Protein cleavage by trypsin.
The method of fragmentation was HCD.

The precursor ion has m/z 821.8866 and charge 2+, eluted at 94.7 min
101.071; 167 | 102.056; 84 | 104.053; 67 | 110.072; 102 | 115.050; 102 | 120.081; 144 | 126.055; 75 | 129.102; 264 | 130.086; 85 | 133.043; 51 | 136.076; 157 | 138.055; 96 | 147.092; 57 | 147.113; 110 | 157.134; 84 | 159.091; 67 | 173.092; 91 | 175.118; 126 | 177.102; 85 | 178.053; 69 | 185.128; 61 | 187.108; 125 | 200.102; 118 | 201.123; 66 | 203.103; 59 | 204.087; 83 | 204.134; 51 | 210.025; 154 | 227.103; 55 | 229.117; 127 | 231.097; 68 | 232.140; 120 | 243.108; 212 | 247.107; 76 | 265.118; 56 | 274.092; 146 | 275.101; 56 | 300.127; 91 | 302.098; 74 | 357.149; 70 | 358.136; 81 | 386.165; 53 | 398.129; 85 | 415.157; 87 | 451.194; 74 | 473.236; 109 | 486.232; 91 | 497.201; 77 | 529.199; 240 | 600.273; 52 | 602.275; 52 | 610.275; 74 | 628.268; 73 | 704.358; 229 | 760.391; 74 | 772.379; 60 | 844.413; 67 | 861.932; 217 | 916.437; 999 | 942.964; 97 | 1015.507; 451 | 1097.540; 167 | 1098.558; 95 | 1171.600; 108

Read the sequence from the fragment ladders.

Precursor neutral mass is 1641.759 Da (m/z 821.8866, charge state 2+).

In the y series, reading runs from the C-terminus and begins at water plus a proton (19.018):
y1 175.118: +156.100 = R
y2 232.140: +57.022 = G
y ion 704.358: +472.218 = a stretch that the mass alone does not identify
y ion 916.437: +212.079 = possibly D + P (order not shown)
y ion 1015.507: +99.070 = V
y ion 1171.600: +156.093 = possibly R, or G + V (order not shown)
Difference between MH+ and the last y ion: 471.17 = a stretch that the mass alone does not identify

b series, N-terminal end first, starting from the mass of a proton (1.007):
b ion 115.050: +114.043 = maybe N, or G + G
b ion 243.108: +128.058 = Q
b ion 300.127: +57.019 = G
b ion 357.149: +57.022 = G
b ion 529.199: +172.050 = possibly D + G (order not shown)
b ion 628.268: +99.069 = V

The complement of y 1171.600 lies 115.02 from b 357.149: D
The complement of y 1171.600 lies 57.03 from b 529.199: G

These singly charged ions give only part of the sequence: [114.043 Da]QGGDGVV[212.079 Da][472.218 Da]GR.

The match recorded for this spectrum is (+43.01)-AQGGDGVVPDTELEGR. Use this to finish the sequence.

Gap 114.043 -> (+43.01)-A (114.043)
Gap 212.079 -> PD (212.080)
Gap 472.218 -> TELE (472.217)
The peptide's calculated mass is 1641.759 Da.

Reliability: 0.99
Fragment ions:
mz,ion
175.118,y1
232.140,y2
704.358,y6
916.437,y8
1015.507,y9
1171.600,y11
115.050,b1
243.108,b2
300.127,b3
357.149,b4
529.199,b6
628.268,b7
1097.540,y10-NH3
600.273,a7
358.136,int(QGGD)
101.071,imm. Q
102.056,imm. E